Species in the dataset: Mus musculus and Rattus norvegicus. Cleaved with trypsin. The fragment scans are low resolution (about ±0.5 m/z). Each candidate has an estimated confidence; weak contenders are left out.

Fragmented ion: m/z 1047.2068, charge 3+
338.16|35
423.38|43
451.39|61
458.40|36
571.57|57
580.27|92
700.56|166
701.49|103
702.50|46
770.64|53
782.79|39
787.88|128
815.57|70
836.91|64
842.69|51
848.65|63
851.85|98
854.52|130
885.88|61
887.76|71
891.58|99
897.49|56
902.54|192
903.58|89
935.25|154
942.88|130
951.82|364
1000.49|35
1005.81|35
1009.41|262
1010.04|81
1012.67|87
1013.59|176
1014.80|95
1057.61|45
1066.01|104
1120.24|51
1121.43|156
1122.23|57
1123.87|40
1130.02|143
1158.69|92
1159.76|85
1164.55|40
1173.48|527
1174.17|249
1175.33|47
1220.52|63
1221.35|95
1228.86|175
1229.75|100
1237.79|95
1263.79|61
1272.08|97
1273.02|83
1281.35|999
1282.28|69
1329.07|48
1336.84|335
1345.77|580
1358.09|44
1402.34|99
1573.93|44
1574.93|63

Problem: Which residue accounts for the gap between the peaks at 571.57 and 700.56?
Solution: The separation is 128.99, consistent with glutamate (E) at residue mass 129.04.

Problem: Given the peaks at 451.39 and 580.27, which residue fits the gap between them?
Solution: Measured gap 128.88 versus residue mass 129.04: a match to glutamate (E).

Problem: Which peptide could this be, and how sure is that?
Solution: {"[Gln->pyro-Glu]-QLLLESQSQLDEAKSEAQKQSDELALVR": 0.99}

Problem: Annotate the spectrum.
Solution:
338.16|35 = b_3
423.38|43 = a_4
451.39|61 = b_4
458.40|36 = y_4
571.57|57 = y_5
580.27|92 = b_5
700.56|166 = y_6
701.49|103 = ?
702.50|46 = ?
770.64|53 = ?
782.79|39 = ?
787.88|128 = y_14(2+)
815.57|70 = y_7
836.91|64 = ?
842.69|51 = y_15-H2O(2+)
848.65|63 = ?
851.85|98 = y_15(2+)
854.52|130 = a_8 or y_23(3+)
885.88|61 = ?
887.76|71 = ?
891.58|99 = ?
897.49|56 = ?
902.54|192 = y_8
903.58|89 = y_8 iso1
935.25|154 = y_25(3+)
942.88|130 = ?
951.82|364 = y_17(2+)
1000.49|35 = ?
1005.81|35 = ?
1009.41|262 = y_18(2+)
1010.04|81 = ?
1012.67|87 = y_9-H2O
1013.59|176 = y_9-NH3
1014.80|95 = ?
1057.61|45 = ?
1066.01|104 = y_19(2+)
1120.24|51 = ?
1121.43|156 = ?
1122.23|57 = ?
1123.87|40 = ?
1130.02|143 = y_20(2+)
1158.69|92 = y_10
1159.76|85 = y_10 iso1
1164.55|40 = ?
1173.48|527 = y_21(2+)
1174.17|249 = ?
1175.33|47 = ?
1220.52|63 = ?
1221.35|95 = ?
1228.86|175 = ?
1229.75|100 = ?
1237.79|95 = ?
1263.79|61 = ?
1272.08|97 = y_23-NH3(2+) or y_23-H2O(2+)
1273.02|83 = ?
1281.35|999 = ?
1282.28|69 = ?
1329.07|48 = ?
1336.84|335 = ?
1345.77|580 = ?
1358.09|44 = ?
1402.34|99 = ?
1573.93|44 = y_14
1574.93|63 = ?